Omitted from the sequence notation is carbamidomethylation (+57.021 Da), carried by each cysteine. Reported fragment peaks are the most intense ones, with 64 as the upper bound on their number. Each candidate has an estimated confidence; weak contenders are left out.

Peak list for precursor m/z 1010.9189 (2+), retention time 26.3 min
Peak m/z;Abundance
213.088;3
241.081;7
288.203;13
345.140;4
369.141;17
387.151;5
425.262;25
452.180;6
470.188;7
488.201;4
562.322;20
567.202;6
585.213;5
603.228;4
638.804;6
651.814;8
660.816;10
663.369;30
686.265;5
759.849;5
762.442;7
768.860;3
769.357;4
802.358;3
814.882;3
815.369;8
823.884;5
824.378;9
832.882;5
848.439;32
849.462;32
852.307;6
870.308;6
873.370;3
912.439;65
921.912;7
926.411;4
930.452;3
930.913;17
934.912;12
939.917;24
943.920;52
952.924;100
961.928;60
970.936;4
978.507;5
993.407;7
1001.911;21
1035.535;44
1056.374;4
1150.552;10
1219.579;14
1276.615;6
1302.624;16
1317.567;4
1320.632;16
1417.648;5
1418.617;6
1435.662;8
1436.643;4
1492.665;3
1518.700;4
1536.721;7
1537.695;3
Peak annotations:
288.20,y2
425.26,y3
562.32,y4
663.37,y5
762.44,y6
849.46,y7
978.51,y8
1035.54,y9
1150.55,y10
1317.57,y11
1418.62,y12
387.15,b3
488.20,b4
603.23,b5
1219.58,y11-H3PO4
1320.63,y12-H3PO4
660.82,y12-H3PO4²⁺
1435.66,y13-H3PO4
1536.72,y14-H3PO4
768.86,y14-H3PO4²⁺
832.88,y15-H3PO4²⁺
873.37,y15-NH3²⁺
241.08,b2-H2O
369.14,b3-H2O
470.19,b4-H2O
585.21,b5-H2O
686.27,b6-H2O
961.93,parent-H3PO4²⁺
1001.91,parent-H2O²⁺
345.14,internal QTD
769.36,y14-H3PO4²⁺ M+1
Proposed sequence: EEQTDTS[Phospho]DGESVTHHIR - fairly high, 95%
Mods: phosphorylation on S7; Monoisotopic mass: 2019.8171 Da; Intensity explained: 48%; Bond coverage: 13 of 16; Protein match: Guanine nucleotide-binding protein-like 1 (GNL1, P36915); Location: 45-61; Protein's organism: Homo sapiens; Order not fixed by the main ion series: E1-Q3, I16-R17

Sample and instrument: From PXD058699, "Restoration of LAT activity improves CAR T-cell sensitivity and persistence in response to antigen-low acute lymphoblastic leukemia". organism=Homo sapiens. Sample details: strain: Jurkat (CD22BBz CAR clone) co-incubated with NALM6; material: cells; time: 15 min co-incubation; extract: phosphopeptides (TiO2 and Fe-NTA enrichment); fraction: high pH fraction 6. The digesting enzyme was trypsin. The fragmentation method was HCD, and the measurements were made on Q Exactive HF-X.